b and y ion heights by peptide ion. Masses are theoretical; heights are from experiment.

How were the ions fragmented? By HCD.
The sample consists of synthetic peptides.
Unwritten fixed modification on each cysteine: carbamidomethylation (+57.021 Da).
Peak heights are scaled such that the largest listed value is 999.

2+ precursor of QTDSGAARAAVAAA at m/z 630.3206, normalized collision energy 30
[
161.092=999 [y(2)]
230.114=431 [b(2)]
232.129=216 [y(3)]
345.140=114 [b(3)]
429.707=182 [b(9)^2+]
432.173=79 [b(4)]
514.760=590 [b(11)^2+]
550.278=465 [b(12)^2+]
585.797=204 [b(13)^2+]
629.373=125 [y(7)]
700.410=261 [y(8)]
771.447=136 [y(9)]
787.369=79 [b(8)]
828.469=431 [y(10)]
858.406=114 [b(9)]
915.501=465 [y(11)]
1028.512=261 [b(11)]
1030.528=874 [y(12)]
1099.549=272 [b(12)]
1131.575=227 [y(13)]
]

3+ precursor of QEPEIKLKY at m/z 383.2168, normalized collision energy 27
[
182.081=180 [y(1)]
258.108=30 [b(2)]
276.181=30 [y(4)^2+]
310.176=100 [y(2)]
332.723=180 [y(5)^2+]
397.245=30 [y(6)^2+]
423.260=110 [y(3)]
445.771=999 [y(7)^2+]
483.785=110 [b(8)^2+]
551.355=160 [y(4)]
664.439=130 [y(5)]
793.482=80 [y(6)]
]

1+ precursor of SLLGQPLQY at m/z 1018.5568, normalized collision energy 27
[
201.123=60 [b(2)]
310.140=230 [y(2)]
314.207=80 [b(3)]
371.229=40 [b(4)]
423.224=30 [y(3)]
499.287=110 [b(5)]
520.277=999 [y(4)]
596.340=40 [b(6)]
648.335=20 [y(5)]
705.357=10 [y(6)]
709.424=60 [b(7)]
818.441=20 [y(7)]
837.483=60 [b(8)]
]

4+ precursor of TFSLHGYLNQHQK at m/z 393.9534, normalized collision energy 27
[
147.113=140 [y(1)]
249.123=100 [b(2)]
270.648=70 [y(4)^2+]
275.171=160 [y(2)]
327.670=30 [y(5)^2+]
375.525=689 [y(9)^3+]
384.212=140 [y(6)^2+]
412.230=290 [y(3)]
413.219=140 [y(10)^3+]
442.230=779 [y(11)^3+]
465.743=40 [y(7)^2+]
491.253=370 [y(12)^3+]
494.254=410 [y(8)^2+]
540.289=110 [y(4)]
562.783=999 [y(9)^2+]
654.332=450 [y(5)]
662.841=330 [y(11)^2+]
767.416=130 [y(6)]
930.479=30 [y(7)]
987.501=160 [y(8)]
]

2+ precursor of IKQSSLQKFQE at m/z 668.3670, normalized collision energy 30
[
148.060=210 [y(1)]
242.186=769 [b(2)]
276.119=230 [y(2)]
370.245=619 [b(3)]
423.187=180 [y(3)]
457.277=130 [b(4)]
544.309=150 [b(5)]
547.777=60 [y(9)^2+]
551.282=500 [y(4)]
594.840=420 [b(10)^2+]
611.825=999 [y(10)^2+]
657.393=90 [b(6)]
679.341=280 [y(5)]
785.452=170 [b(7)]
792.425=140 [y(6)]
879.457=220 [y(7)]
913.547=160 [b(8)]
966.489=579 [y(8)]
1094.548=549 [y(9)]
]